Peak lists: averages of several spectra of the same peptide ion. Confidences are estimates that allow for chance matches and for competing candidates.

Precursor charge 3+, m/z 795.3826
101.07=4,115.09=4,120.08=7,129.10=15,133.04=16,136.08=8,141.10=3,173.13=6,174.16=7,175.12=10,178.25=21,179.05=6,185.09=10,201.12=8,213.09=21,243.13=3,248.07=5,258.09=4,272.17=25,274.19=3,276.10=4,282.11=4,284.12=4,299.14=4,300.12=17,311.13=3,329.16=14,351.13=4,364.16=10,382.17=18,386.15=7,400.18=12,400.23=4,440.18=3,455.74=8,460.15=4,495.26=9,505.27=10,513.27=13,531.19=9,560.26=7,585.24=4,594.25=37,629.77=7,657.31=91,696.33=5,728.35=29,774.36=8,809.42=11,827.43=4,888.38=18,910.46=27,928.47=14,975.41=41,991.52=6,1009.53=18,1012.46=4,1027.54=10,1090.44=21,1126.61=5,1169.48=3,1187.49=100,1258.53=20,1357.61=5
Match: SGPSAIGGSITVVAPDSC[Carbamidomethyl]APC[Carbamidomethyl]QPR
Confidence: 99%
Not ruled out: none
PTMs: carbamidomethylation on C18 and carbamidomethylation on C21
Formula: C98H162N30O35S2
Matched intensity: 84%
Organism: Homo sapiens
Matched peaks: {"101.07": "immonium Q", "133.04": "immonium C(cam)", "173.13": "int SI-CO", "175.12": "y1", "185.09": "int PS", "201.12": "int SI", "213.09": "int PD", "248.07": "int SC[Carbamidomethyl]", "258.09": "int PC[Carbamidomethyl]", "272.17": "y2", "282.11": "int PDS-H2O", "284.12": "int APD", "300.12": "int PDS", "311.13": "b4-H2O", "329.16": "y5^2", "382.17": "b5-H2O", "386.15": "int PC[Carbamidomethyl]Q", "400.18": "b5", "400.23": "y3", "460.15": "int PDSC[Carbamidomethyl]", "495.26": "b6-H2O", "513.27": "b6", "531.19": "int PDSC[Carbamidomethyl]A", "560.26": "y4", "585.24": "y10-H2O^2", "594.25": "y10^2", "629.77": "y11^2", "657.31": "y5", "696.33": "b9-H2O", "728.35": "y6", "809.42": "b10-H2O", "827.43": "b10", "888.38": "y7", "910.46": "b11-H2O", "928.47": "b11", "975.41": "y8", "1009.53": "b12-H2O", "1027.54": "b12", "1090.44": "y9", "1126.61": "b13", "1169.48": "y10-H2O", "1187.49": "y10", "1258.53": "y11", "1357.61": "y12"}

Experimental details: The sample is from Homo sapiens. How were the ions fragmented? By HCD.